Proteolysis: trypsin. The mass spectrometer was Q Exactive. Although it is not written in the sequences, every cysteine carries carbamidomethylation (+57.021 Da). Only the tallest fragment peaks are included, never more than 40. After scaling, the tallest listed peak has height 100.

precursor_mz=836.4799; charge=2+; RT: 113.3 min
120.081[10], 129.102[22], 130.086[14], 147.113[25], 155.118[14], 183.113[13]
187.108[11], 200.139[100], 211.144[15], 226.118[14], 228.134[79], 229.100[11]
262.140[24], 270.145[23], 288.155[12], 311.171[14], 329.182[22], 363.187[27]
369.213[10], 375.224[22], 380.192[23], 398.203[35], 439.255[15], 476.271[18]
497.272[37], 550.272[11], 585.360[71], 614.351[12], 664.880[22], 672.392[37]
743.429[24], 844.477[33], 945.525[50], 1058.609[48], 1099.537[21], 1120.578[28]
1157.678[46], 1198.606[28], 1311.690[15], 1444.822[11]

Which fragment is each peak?
200.139 a(2)+
228.134 b(2)+
585.360 y(5)+
945.525 y(9)+
1058.609 y(10)+
1157.678 y(11)+
672.392 y(6)+
497.272 b(5)-H2O+
398.203 b(4)-H2O+
844.477 y(8)+
147.113 y(1)+
743.429 y(7)+
262.140 y(2)+
270.145 internal-TSV-H2O
375.224 y(3)+
129.102 y(1)-H2O+
329.182 b(3)+
211.144 internal-PI
439.255 internal-PIID
130.086 y(1)-NH3+
311.171 b(3)-H2O+
288.155 internal-TSV
614.351 b(6)+
1444.822 y(14)+
187.108 internal-SV
369.213 internal-ASPI

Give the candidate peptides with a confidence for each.
NITSVVLTTASPIIDK
Match probability: 0.99
Alternatives: none

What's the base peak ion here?
The peak at m/z 200.139 is assigned to a(2)+, which represents the first 2 residues (NI), charge 1+, minus CO.